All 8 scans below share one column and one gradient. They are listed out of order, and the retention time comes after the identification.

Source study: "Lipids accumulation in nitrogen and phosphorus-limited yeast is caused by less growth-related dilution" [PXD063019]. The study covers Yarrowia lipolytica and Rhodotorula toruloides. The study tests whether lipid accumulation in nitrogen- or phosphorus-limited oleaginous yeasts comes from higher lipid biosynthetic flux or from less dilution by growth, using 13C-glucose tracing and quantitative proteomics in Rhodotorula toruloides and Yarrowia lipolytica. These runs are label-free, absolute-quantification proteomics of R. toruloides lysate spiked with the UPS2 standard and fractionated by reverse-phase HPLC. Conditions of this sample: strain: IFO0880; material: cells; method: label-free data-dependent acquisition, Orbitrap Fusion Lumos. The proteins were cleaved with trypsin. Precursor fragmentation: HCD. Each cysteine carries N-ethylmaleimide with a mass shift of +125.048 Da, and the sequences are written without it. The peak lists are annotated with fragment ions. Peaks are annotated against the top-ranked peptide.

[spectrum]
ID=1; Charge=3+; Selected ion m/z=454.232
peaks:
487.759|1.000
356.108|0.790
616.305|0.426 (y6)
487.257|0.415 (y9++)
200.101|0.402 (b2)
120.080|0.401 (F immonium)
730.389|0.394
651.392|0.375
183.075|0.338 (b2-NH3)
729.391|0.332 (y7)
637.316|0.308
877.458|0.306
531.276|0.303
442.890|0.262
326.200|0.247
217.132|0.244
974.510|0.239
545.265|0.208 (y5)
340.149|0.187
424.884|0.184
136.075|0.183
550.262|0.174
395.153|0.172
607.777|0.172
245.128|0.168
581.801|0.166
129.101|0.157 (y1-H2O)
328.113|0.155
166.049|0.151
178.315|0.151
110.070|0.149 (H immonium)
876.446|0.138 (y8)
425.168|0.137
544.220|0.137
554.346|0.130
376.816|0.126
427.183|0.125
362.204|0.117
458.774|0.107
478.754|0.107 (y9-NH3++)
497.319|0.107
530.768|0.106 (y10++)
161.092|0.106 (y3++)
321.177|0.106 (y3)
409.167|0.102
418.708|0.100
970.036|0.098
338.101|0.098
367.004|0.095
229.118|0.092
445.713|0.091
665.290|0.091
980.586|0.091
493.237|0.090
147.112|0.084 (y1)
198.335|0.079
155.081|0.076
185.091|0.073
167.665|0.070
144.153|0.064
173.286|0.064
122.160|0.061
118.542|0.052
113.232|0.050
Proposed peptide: AQTSPFLASHSSK (prob. 99%)
Elution time: 28.6 minutes

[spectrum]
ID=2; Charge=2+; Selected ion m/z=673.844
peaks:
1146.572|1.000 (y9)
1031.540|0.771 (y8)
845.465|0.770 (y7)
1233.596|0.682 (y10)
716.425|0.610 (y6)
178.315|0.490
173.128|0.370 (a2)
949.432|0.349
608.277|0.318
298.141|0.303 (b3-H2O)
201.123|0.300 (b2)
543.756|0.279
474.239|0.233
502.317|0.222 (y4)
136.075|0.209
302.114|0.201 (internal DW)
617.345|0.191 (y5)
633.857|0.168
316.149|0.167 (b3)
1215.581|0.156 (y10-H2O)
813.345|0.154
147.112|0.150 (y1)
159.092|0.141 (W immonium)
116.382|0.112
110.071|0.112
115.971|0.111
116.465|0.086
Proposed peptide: LSDWEVDELLK (prob. 99%)
Elution time: 82.4 minutes

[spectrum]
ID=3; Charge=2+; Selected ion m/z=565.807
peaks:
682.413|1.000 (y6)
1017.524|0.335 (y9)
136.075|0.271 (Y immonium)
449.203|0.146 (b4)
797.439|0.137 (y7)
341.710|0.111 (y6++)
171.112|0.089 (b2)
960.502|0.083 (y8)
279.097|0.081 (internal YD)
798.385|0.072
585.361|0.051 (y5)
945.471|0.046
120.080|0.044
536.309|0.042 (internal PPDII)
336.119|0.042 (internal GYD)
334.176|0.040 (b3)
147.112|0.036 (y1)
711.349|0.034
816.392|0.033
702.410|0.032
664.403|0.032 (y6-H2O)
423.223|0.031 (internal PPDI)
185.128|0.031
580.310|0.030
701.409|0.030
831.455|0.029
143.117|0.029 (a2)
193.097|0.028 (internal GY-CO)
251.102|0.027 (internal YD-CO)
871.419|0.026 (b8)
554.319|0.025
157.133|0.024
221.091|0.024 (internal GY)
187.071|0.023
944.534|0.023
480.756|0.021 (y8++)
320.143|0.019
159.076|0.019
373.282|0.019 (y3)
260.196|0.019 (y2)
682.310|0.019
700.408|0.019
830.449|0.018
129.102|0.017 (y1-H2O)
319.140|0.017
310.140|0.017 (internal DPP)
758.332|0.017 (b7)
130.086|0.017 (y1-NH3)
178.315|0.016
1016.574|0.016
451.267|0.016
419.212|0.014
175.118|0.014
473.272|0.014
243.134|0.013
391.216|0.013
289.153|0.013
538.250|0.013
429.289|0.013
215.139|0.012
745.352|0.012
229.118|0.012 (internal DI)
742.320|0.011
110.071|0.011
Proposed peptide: IGYDPPDIIK (prob. 99%)
Likely interfering peptide: GEFSMEYLR, 2+, precursor 566.26. Ions: y1 175.118, b2 187.071, y3 451.267, y4 580.310, y5 711.349, y6 798.385
Elution time: 58.6 minutes

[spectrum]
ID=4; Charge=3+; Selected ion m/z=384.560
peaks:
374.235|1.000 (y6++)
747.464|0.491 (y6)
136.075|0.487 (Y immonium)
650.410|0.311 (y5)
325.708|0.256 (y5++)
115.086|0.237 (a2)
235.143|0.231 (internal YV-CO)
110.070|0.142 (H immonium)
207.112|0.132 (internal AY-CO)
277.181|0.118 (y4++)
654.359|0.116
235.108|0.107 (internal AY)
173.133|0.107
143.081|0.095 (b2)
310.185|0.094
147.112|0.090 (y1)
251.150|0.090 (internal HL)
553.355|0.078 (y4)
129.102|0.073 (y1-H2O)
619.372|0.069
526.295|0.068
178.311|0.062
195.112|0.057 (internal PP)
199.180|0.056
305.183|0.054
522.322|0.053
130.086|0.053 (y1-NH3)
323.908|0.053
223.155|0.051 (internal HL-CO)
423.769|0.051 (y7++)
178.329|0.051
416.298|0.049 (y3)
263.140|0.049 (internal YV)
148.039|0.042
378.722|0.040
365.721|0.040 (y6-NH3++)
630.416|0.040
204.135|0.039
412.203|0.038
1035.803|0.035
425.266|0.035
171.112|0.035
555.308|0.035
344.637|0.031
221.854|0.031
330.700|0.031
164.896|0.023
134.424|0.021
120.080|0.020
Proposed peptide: AAYVPPHLRK (prob. 99%)
Elution time: 24.7 minutes

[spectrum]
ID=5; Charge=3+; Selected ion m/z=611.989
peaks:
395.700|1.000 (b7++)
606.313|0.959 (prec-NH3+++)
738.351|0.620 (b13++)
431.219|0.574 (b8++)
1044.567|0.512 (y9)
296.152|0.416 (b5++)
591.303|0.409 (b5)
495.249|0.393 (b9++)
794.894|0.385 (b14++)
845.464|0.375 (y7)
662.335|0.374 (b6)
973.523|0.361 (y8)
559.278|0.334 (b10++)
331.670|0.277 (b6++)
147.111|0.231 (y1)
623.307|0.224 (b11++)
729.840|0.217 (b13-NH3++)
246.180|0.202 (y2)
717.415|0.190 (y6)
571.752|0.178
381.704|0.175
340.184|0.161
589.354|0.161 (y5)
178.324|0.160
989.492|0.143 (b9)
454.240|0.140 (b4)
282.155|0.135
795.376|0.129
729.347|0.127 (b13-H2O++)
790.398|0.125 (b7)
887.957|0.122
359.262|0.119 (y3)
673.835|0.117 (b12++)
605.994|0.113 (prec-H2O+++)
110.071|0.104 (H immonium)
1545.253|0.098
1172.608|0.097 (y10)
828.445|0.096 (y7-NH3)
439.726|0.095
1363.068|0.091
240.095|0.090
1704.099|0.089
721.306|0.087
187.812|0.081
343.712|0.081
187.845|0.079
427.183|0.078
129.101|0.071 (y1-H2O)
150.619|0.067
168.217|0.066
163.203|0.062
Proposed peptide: RPAEHAQAQQQTELVK (prob. 99%)
Elution time: 18.6 minutes

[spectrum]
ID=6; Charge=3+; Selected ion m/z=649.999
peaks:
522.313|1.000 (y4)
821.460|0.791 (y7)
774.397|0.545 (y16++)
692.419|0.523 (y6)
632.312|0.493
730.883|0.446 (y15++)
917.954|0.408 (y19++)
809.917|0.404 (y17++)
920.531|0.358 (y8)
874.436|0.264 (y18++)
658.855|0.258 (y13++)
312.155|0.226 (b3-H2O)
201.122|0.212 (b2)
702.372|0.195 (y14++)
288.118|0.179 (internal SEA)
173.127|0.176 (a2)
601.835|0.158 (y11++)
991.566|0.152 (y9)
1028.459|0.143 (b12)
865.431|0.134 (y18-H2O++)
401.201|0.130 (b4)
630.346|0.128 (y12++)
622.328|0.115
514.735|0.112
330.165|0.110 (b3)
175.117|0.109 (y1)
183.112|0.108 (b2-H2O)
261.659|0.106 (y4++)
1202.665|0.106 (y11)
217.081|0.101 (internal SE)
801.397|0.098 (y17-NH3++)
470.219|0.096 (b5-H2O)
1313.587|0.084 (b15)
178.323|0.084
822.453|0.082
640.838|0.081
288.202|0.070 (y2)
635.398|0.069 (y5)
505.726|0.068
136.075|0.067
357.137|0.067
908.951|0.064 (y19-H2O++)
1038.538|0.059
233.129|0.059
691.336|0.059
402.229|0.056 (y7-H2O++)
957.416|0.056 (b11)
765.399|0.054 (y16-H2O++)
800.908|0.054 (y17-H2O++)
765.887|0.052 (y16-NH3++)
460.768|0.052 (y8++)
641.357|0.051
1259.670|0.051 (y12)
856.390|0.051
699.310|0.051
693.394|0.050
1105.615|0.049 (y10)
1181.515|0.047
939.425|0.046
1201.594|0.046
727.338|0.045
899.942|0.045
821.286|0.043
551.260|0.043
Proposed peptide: ISEASGSGGPNAVEGLPHLR (prob. 99%)
Elution time: 51.0 minutes

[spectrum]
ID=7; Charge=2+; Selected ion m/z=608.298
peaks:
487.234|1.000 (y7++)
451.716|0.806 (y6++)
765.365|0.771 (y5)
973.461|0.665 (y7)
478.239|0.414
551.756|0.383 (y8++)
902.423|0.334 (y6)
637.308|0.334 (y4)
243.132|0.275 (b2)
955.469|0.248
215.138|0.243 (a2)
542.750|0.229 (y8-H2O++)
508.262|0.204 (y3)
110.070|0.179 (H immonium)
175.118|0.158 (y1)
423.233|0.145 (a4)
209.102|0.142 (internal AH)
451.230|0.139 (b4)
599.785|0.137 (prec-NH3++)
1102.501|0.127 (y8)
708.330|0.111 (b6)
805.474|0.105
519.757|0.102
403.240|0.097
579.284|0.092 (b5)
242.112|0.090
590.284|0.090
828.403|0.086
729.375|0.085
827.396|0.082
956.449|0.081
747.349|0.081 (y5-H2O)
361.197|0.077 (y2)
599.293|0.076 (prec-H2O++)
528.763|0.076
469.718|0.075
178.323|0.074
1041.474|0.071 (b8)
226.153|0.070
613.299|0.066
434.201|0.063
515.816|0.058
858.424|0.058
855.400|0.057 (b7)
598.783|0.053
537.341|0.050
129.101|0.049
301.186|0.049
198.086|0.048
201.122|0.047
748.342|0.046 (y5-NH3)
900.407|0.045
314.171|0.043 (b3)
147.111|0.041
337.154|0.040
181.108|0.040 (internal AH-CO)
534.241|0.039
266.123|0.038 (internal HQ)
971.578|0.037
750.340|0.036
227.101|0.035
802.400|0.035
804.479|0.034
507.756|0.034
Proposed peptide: IEAHQEFWR (prob. 99%)
Elution time: 39.6 minutes

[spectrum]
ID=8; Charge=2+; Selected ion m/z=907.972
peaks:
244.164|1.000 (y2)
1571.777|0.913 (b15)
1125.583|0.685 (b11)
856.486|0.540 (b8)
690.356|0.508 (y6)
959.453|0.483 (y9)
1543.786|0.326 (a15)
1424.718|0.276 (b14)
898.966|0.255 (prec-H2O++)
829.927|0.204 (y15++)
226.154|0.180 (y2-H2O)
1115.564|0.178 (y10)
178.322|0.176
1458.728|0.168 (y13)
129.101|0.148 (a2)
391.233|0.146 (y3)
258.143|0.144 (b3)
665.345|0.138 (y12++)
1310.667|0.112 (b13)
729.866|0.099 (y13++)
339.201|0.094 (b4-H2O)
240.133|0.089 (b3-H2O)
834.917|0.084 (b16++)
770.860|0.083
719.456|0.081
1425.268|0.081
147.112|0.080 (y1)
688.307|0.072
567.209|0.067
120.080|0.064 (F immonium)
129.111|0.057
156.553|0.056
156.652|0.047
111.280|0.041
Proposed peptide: GVTVETIRPGDGQNFPK (prob. 99%)
Elution time: 47.4 minutes